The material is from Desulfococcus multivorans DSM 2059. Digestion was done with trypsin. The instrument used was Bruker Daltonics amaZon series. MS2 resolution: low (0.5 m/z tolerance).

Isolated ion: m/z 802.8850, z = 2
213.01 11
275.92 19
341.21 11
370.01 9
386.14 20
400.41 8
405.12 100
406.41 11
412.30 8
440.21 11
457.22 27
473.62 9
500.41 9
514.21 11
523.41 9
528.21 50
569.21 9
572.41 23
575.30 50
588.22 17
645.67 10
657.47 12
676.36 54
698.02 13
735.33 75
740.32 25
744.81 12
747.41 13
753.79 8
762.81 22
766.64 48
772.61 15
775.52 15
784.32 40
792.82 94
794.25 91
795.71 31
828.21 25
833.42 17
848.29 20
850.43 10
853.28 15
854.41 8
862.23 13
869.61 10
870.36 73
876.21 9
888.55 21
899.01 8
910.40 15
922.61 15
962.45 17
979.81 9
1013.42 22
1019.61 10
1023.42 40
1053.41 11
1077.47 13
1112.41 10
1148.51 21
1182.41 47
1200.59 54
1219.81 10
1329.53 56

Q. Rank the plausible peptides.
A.
1. AGWAAADNIC[Carbamidomethyl]GIETR (confidence 99%)

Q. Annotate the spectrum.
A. b4 (386.14); y3 (405.12); b5 (457.22); b6 (528.21); y5 (575.30); y12++ (645.67); y6 (735.33); b8-NH3 (740.32); precursor-H2O++ (794.25); y7 (848.29); b9-NH3 (853.28); b9-NH3 isotope (854.41); b9 (870.36); y8 (962.45); b10-NH3 (1013.42); y9 (1077.47); y10 (1148.51); b12-H2O (1182.41); b12 (1200.59); b13 (1329.53)

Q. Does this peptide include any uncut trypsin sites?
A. The peptide contains none.

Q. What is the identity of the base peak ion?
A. m/z 405.12, ion y3, the last 3 residues (ETR), charge 1+.

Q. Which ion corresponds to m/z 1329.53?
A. The peak at m/z 1329.53 is the ion b13, which here means the first 13 residues (AGWAAADNICGIE), charge 1+.

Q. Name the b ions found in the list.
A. b4, b5, b6, b9, b12 and b13.